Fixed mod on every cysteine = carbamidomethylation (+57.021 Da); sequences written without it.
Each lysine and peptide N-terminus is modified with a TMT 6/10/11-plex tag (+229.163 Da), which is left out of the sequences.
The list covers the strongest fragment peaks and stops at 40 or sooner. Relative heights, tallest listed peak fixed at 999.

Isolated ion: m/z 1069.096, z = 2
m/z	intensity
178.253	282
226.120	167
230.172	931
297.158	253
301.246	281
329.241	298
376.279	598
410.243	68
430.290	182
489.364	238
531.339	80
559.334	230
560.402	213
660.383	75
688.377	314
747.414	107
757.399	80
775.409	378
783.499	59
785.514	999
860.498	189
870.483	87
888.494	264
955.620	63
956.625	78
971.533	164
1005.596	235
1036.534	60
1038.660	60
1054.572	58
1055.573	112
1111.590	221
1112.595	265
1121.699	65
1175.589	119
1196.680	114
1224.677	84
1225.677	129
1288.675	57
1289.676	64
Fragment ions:
y1 +K	376.279
y2 +I	489.364
y3 +A	560.402
y5 +PQ	785.514
y7 +GI	955.620
b1 +V	329.241
b2 +T	430.290
b3 +E	559.334
b4 +E	688.377
b5 +S	775.409
b6 +L	888.494
y8-64	1038.660
b5-18	757.399
b6-18	870.483
b7-64	971.533
b9-64	1175.589
b10-64	1288.675
a1	301.246
a3	531.339
a4	660.383
a5	747.414
a6	860.498
int(PQ)	226.120
int(PQA)	297.158
int(IPQA)	410.243
tag ion	230.172
b10-64 isotope	1289.676
Call: VTEESLM[Oxidation]M[Oxidation]GIPQAIK
Chance of being right: 0.99
PTMs: oxidation on M7 and oxidation on M8 | Molecular formula: C87[13C]8H163N19[15N]2O29S2 | Share of listed intensity explained: 79% | Bond coverage: 11 of 14 | Protein: Methionine aminopeptidase (map, B8G1Y8) | Protein's organism: Desulfitobacterium hafniense | Measured neutral mass: 2136.177 Da

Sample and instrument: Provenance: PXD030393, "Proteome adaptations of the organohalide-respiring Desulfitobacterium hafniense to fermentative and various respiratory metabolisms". This sample is of Desulfitobacterium hafniense DCB-2 origin. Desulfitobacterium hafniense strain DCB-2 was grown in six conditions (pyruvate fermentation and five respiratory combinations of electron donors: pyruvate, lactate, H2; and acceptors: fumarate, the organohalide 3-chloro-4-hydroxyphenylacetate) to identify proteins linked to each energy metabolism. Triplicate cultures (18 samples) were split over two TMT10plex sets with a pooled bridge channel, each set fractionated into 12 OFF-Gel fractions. The sample: strain: DCB-2; material: cells; extract: OFF-Gel peptide fraction; fraction: 02. The digesting enzyme was trypsin. Which instrument and fragmentation? Orbitrap Fusion Lumos and HCD.